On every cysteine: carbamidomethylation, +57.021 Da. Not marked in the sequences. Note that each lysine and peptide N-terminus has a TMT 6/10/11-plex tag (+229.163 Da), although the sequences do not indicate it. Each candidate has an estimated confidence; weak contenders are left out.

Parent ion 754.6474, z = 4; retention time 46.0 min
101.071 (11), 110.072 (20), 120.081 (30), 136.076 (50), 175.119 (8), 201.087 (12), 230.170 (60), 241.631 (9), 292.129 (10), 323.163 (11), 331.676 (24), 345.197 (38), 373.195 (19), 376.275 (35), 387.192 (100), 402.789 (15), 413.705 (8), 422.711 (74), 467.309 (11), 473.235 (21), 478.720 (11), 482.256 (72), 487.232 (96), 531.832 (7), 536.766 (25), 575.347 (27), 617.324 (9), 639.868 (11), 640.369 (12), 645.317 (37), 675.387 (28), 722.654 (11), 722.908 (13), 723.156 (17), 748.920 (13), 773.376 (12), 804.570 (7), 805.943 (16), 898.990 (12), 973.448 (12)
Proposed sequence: N[Deamidated]HYQAEVFSVNFAESEEAKK (confidence 99%)
Calculated mass: 3014.5594 Da
Intensity explained: 88%
Bond coverage: 17 of 19
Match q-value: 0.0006
Neutral mass: 3014.560 Da
Peaks accounted for:
101.071: imm Q
110.072: imm H
120.081: imm F
136.076: imm Y
201.087: internal-AE
230.170: tag ion
241.631: b2^2
292.129: internal-YQ
323.163: b3^2
345.197: b1
376.275: y1
387.192: b4^2
402.789: y3^2
413.705: b5-18^2
422.711: b5^2
467.309: y4^2
478.720: b6-17^2
482.256: b2
487.232: b6^2
531.832: y5^2
536.766: b7^2
575.347: y6^2
617.324: a3
639.868: y7^2
640.369: y7^2 M+1
645.317: b3
675.387: y8^2
748.920: y9^2
773.376: b4
804.570: y3
805.943: y10^2
898.990: y12^2

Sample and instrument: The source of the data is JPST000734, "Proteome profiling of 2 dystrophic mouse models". Sample species: Mus musculus. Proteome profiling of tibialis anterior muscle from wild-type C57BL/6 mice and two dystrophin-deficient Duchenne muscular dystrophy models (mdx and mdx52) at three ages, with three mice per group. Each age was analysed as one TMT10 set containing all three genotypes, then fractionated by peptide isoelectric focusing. Recorded for this sample: strain: C57BL/6 background; material: tibialis anterior muscle; health: mixed: healthy and Duchenne muscular dystrophy models; multiplexed genotypes: wild type, mdx, mdx52 (3 mice each); fraction: IEF fraction 51. Proteins were digested with trypsin. How were the spectra acquired? On Q Exactive, using HCD.